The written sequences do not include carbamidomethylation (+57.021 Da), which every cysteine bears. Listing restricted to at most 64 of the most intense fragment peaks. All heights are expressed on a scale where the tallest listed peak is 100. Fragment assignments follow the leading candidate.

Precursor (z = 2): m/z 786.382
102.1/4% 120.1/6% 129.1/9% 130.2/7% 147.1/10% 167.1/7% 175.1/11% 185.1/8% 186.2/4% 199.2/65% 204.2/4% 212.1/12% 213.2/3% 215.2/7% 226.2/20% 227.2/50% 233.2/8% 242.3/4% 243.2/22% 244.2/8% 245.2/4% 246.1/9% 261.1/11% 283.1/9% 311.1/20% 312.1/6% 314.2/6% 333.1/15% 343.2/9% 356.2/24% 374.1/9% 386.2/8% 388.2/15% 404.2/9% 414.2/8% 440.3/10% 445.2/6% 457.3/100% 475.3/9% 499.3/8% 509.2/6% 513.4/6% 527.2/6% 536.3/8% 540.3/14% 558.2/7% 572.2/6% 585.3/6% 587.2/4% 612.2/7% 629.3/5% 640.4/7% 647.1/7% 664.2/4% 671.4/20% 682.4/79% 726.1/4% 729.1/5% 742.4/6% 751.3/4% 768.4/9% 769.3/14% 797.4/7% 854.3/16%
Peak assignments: y1 +K (147.1), y2 +V (246.1), y4 +PN (457.3), y5 +Q (585.3), y6 +P (682.4), y7 +D (797.4), y8 +G (854.3), b2 +LL (227.2), b3 +E (356.2), b5 +MA (558.2), y1-H2O (129.1), y3-NH3 (343.2), y4-NH3 (440.3), b5-H2O (540.3), a2 (199.2)
Best match: LLEMACGDPQPNVK
Est. probability: 99%
Also possible: -
Elemental formula: C66H110N18O22S2
Backbone bonds with an ion: 10 of 13
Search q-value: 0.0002

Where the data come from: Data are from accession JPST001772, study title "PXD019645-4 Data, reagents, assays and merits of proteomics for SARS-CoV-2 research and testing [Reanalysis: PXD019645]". For digestion, trypsin was used. Spectra from Orbitrap Fusion Lumos. Expect fragment mass errors of up to 0.5 m/z.